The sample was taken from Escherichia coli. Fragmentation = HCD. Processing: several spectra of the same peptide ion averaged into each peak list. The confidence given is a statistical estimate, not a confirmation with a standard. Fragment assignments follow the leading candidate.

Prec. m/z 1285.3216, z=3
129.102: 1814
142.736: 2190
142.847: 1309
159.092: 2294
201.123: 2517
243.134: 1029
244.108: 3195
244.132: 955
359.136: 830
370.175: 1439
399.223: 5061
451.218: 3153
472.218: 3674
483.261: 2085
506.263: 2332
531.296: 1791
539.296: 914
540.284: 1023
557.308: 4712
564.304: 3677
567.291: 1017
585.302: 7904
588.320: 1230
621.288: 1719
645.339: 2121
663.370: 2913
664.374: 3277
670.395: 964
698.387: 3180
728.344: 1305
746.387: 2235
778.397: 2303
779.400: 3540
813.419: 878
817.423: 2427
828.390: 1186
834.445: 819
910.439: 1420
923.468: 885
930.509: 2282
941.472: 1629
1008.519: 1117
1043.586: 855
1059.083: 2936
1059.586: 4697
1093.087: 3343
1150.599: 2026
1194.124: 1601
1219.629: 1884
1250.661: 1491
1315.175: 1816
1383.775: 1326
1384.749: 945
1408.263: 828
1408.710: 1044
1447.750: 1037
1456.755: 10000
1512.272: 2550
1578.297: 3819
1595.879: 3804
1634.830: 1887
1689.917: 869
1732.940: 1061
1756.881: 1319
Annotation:
y5	531.296
y6	588.320
y7	645.339
y8	746.387
y9	817.423
y10	930.509
y11	1043.586
y16	1595.879
y17	1732.940
y21++	1093.087
y22++	1150.599
y23++	1194.124
y24++	1250.661
y25++	1315.175
y28++	1456.755
y33++	1756.881
b4	399.223
b5	585.302
b6	698.387
b7	813.419
y1-H2O	129.102
y28-H2O++	1447.750
y29-H2O++	1512.272
b5-H2O	567.291
a2	201.123
a5	557.308
a6	670.395
int. EL	243.134
int. GW	244.108
int. GWID	472.218
W immonium	159.092
Proposed peptides:
  DLIGWIDQ(deam)PSVELSN(deam)ALMHHPDINLILATGGPGMVK (99%)
Share of listed intensity explained: 57%; From protein: Bifunctional aldehyde-alcohol dehydrogenase AdhE (adhE, P0A9Q7)